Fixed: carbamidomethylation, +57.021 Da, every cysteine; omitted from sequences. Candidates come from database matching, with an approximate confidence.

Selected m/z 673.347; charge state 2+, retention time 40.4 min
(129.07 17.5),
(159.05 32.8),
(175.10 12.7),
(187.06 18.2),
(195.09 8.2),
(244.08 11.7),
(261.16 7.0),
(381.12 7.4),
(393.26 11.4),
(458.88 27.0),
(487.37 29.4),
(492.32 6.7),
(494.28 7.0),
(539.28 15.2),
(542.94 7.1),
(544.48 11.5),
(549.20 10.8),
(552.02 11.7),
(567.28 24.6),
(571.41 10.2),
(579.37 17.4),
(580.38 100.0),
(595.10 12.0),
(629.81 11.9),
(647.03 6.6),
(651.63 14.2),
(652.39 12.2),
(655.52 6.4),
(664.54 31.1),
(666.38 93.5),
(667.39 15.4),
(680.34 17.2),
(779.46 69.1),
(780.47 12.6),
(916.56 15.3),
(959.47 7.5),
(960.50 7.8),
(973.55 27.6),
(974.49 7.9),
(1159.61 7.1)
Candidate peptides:
* SVGEGHISSVAFR (prob. 99%)
Mods: none
Chemical formula: C58H92N18O19
Share of listed intensity explained: 84%
Bond coverage: 11 of 12
Precursor neutral mass: 1344.679 Da
Order not shown by the fragments: A11-F12
Interpreted peaks: a2 (159.05), y1 (175.10), b2 (187.06), b3 (244.08), y3 (393.26), y8++ (458.88), y9++ (487.37), y4 (492.32), a6 (539.28), y10-H2O++ (542.94), b6-H2O (549.20), y10++ (552.02), b6 (567.28), y11-H2O++ (571.41), y5 (579.37), y11++ (580.38), y12++ (629.81), parent-H2O++ (664.54), y6 (666.38), y6 iso1 (667.39), b7 (680.34), y7 (779.46), y7 iso1 (780.47), y8 (916.56), y9 (973.55), y9 iso1 (974.49), y11 (1159.61)

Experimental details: Species listed for the study: Rhizobium sp. Leaf68 and Sphingomonas sp. Leaf257. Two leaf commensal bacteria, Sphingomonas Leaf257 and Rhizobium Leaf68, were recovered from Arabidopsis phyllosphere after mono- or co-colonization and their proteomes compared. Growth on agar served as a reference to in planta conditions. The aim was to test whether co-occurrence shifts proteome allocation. Peptides were produced with trypsin as the protease. The peptide ions were fragmented by HCD; the mass spectrometer was Orbitrap Fusion. Fragment masses are of low resolution, good to about 0.5 m/z.